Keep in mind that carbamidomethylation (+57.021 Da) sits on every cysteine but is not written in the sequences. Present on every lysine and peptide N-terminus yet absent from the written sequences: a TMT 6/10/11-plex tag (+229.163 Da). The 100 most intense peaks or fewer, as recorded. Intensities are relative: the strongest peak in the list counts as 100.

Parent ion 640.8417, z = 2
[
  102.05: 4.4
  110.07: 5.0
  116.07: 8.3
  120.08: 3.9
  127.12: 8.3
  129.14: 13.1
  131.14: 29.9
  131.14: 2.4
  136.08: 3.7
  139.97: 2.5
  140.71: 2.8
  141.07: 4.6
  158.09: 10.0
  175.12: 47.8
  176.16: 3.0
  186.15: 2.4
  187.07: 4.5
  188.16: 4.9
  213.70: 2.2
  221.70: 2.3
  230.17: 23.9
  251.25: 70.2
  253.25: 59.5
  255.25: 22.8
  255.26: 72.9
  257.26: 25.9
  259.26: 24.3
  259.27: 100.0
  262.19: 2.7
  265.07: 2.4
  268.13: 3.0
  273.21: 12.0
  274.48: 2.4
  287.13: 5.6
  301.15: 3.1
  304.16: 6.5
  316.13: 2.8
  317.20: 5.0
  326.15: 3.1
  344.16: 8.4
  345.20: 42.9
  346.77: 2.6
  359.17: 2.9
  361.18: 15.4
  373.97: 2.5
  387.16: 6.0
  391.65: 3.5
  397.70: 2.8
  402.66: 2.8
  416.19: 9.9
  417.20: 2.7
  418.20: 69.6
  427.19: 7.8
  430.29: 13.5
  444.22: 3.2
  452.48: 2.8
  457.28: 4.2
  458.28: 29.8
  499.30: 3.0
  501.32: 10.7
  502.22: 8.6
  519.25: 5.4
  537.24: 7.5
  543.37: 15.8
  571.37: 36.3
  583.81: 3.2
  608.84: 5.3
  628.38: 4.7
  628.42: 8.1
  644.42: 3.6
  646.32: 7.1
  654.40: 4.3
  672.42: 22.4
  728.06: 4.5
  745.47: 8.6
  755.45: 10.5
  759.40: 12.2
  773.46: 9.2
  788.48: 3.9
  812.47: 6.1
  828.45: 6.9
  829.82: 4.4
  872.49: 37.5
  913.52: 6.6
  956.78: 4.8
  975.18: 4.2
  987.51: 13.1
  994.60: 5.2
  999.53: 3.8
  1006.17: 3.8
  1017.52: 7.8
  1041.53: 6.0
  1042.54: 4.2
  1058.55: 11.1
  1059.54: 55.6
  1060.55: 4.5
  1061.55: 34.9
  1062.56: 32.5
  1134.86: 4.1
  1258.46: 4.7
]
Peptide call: DLLTTM(ox)GER
Confidence: near certain, 99%
Monoisotopic mass: 1279.6645 Da
Intensity explained: 34%
Bonds covered: 8 of 8
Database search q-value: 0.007
Source protein: Myosin regulatory light chain 12 (MGAL_10B075508, A0A8B6H870)
Protein positions: 125-133
Species: Mytilus galloprovincialis
Precursor neutral mass: 1279.669 Da
Fragment annotation: 102.05 [imm E]; 127.12 [reporter ion]; 129.14 [reporter ion]; 131.14 [reporter ion]; 131.14 [reporter ion]; 158.09 [y1-NH3]; 175.12 [y1]; 230.17 [cleaved tag]; 287.13 [y2-NH3]; 304.16 [y2]; 317.20 [a1]; 344.16 [y3-NH3]; 345.20 [b1]; 361.18 [y3]; 430.29 [a2]; 444.22 [y4-CH4SO]; 458.28 [b2]; 543.37 [a3]; 571.37 [b3]; 608.84 [precursor-CH4SO²⁺]; 644.42 [a4]; 646.32 [y6-CH4SO]; 654.40 [b4-H2O]; 672.42 [b4]; 745.47 [a5]; 755.45 [b5-H2O]; 759.40 [y7-CH4SO]; 773.46 [b5]; 872.49 [y8-CH4SO]; 913.52 [b7-CH4SO]

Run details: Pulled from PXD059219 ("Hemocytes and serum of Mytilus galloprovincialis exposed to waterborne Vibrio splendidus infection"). Species of origin: Mytilus galloprovincialis. Sample conditions: run type: fraction series; material: hemocytes; tmt mix: 5 control and 5 Vibrio splendidus infected pools; fraction: high pH fraction 4. Proteolysis: trypsin. Acquisition was done on LTQ Orbitrap Elite.